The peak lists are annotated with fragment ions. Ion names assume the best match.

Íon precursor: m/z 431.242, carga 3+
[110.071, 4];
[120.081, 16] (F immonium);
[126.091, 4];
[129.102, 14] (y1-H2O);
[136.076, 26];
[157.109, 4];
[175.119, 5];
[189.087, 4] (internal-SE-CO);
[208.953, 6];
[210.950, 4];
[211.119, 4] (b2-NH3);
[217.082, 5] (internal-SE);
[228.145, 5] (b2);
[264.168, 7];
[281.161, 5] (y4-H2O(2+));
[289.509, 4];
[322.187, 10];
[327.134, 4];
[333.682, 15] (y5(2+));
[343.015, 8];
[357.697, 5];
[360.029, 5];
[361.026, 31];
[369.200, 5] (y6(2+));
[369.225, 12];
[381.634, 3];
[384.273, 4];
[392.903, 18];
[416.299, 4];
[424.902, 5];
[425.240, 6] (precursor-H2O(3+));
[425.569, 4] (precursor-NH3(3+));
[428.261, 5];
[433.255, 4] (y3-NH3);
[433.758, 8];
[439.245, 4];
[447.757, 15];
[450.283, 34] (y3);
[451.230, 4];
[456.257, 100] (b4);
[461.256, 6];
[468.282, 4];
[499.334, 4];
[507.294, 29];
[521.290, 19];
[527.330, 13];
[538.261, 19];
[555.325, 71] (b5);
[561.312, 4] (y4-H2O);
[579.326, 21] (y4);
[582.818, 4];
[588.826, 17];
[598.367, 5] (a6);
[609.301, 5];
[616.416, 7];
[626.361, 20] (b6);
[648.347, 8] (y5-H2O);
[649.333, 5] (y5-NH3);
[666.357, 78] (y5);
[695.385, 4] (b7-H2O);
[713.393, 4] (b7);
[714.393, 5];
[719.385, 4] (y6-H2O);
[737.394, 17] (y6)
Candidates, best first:
- ARLDVASEFRK | 99%
PTMs: none | Chemical formula: C56H94N18O17 | Monoisotopic mass: 1290.7044 Da | Share of listed intensity explained: 58% | Backbone bonds with an ion: 6 of 10 | Species: Homo sapiens | Measured neutral mass: 1290.704 Da | Residues the ladder does not order: A1-R2, L3-D4, F9-K11
Probable co-eluting peptide: TRIGVM(ox)SLIRK [z=3] - y3 416.30, b4 428.26, b5 527.33, y5 616.42

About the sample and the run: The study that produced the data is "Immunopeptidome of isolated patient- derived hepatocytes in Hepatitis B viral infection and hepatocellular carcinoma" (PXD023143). Sample from Homo sapiens. Conditions of this sample: extract: HLA-I bound peptides (immunoprecipitation). The peptides were analyzed without enzymatic digestion. Which instrument and fragmentation? Orbitrap Fusion Lumos and HCD.